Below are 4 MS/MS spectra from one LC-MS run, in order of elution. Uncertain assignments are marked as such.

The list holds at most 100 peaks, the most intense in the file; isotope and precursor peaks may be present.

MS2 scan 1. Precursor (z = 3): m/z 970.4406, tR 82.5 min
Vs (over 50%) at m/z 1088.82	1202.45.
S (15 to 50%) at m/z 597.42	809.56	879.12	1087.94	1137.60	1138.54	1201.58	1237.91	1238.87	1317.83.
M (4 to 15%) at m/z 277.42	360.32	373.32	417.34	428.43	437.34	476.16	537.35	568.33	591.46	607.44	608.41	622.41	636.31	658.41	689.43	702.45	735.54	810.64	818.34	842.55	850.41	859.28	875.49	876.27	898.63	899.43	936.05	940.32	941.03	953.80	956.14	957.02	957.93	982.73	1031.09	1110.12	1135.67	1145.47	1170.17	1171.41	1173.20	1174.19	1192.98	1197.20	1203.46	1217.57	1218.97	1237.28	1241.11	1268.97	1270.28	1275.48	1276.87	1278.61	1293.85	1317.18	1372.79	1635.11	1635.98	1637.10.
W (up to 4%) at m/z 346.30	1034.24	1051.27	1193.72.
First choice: YLC(+57.02)AGAVDFYNN(+0.98)LENFNVDKEAGER
Estimated confidence: 40%
Runners-up: YLC(+57.02)AGAVDFYN(+0.98)NLENFNVDKEAGER (prob. 30%); YLC(+57.02)AGAVDFYNNLENFN(+0.98)VDKEAGER (prob. 10%); YLC(+57.02)AGAVDFYNNLEN(+0.98)FNVDKEAGER (prob. 5%)
Too few site-determining ions to place the modification firmly.
Peaks accounted for (top candidate): b3+ (437.34) | b6+ (636.31) | y6+ (689.43) | b7+ (735.54) | y14-H2O++ (809.56) | y14++ (818.34) | b8+ (850.41) | y15++ (875.49) | y16++ (957.02) | y18++ (1087.94) | y19++ (1137.60) | y20++ (1173.20) | y21++ (1201.58) | y22++ (1237.28) | y11+ (1278.61) | y23++ (1317.18) | y14+ (1635.98) | y14+ M+1 (1637.10)

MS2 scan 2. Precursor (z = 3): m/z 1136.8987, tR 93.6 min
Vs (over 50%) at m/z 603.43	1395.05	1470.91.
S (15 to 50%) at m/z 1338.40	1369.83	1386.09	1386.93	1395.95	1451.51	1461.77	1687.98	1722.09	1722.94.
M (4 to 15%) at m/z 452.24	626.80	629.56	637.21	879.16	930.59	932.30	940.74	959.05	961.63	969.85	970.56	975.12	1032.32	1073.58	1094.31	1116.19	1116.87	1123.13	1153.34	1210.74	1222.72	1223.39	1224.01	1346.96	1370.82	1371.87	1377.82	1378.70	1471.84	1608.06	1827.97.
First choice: C(+39.99)VIKHPNGTQETILLNHTFNETQIEWFR
Estimated confidence: 35%
Runners-up: nothing close
Peaks accounted for: b5-H2O+ (603.43) | y4+ (637.21) | y23+++ (930.59) | b19++ (1094.31) | y9+ (1222.72) | y10+ (1369.83) | y10+ M+1 (1370.82) | b24-H2O++ (1377.82) | b24++ (1386.93) | y23++ (1395.05) | b25++ (1451.51) | b13+ (1461.77) | y11+ (1470.91) | y11+ M+1 (1471.84) | y12+ (1608.06) | b15+ (1687.98) | y13+ (1722.09) | y13+ M+1 (1722.94)

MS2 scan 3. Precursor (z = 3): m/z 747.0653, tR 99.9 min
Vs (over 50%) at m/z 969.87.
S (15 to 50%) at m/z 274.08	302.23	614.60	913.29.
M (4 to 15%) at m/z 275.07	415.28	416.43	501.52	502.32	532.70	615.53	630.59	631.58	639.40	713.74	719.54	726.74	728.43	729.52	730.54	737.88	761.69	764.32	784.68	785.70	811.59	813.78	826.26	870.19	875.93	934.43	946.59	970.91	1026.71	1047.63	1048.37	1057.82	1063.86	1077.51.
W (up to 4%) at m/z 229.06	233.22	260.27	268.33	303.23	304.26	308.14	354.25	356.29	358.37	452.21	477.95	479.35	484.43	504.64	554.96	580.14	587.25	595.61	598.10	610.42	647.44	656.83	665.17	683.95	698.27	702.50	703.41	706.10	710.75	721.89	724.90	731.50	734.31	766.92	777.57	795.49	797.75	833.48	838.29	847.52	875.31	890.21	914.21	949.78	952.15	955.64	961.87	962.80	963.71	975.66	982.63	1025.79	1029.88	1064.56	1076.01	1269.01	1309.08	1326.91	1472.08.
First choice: (+57.02)-MLISSEDVLHSWAVPSLGLK
Estimated confidence: 55%
Runners-up: M(+57.02)LISSEDVLHSWAVPSLGLK (prob. 30%)
Too few site-determining ions to place the modification firmly.
Peaks accounted for (top candidate): y2+ (260.27) | a2+ (274.08) | b2+ (302.23) | b3+ (415.28) | b4-H2O+ (484.43) | y11++ (598.10) | y6+ (614.60) | y6+ M+1 (615.53) | y7+ (713.74) | b12++ (728.43) | y14++ (761.69) | y8+ (784.68) | y8+ M+1 (785.70) | b14++ (813.78) | y15++ (826.26) | b7+ (833.48) | y17++ (913.29) | y18++ (969.87) | y10+ (1057.82)

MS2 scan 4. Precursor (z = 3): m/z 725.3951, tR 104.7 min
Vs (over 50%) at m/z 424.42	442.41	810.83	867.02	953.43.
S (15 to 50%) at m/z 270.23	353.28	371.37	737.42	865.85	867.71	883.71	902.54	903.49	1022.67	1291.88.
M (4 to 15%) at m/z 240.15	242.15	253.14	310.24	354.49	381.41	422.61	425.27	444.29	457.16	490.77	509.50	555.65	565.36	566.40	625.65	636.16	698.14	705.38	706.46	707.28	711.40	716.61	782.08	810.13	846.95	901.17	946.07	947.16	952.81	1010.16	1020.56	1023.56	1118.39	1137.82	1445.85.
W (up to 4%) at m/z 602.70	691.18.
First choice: (+43.01)-LITAIGDVVNHDPAVGDRLR
Estimated confidence: 40%
Runners-up: nothing close
Peaks accounted for: b2+ (270.23) | b3-H2O+ (353.28) | b3+ (371.37) | b4-H2O+ (424.42) | b4-H2O+ M+1 (425.27) | b4+ (442.41) | y3+ (444.29) | b5+ (555.65) | y11++ (625.65) | y18+++ (636.16) | y14++ (782.08) | y15++ (810.83) | b17++ or y8-H2O+ (865.85) | y16++ (867.02) | y8+ (883.71) | y17++ (902.54) | y18++ (953.43) | b10-NH3+ (1022.67) | b10-NH3+ M+1 (1023.56) | b12+ (1291.88)

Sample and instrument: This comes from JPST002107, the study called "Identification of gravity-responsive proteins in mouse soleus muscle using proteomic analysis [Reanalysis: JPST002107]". The sample material stems from Mus musculus. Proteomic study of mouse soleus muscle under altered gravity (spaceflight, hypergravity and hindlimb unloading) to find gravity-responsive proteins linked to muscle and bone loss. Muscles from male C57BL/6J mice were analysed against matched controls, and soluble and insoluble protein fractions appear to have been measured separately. Sample details: strain: C57BL/6J; material: soleus muscle; treatment: spaceflight. Proteins were cut into peptides with trypsin. MS instrument: LTQ Orbitrap Elite. Expect fragment mass errors of up to 0.5 m/z.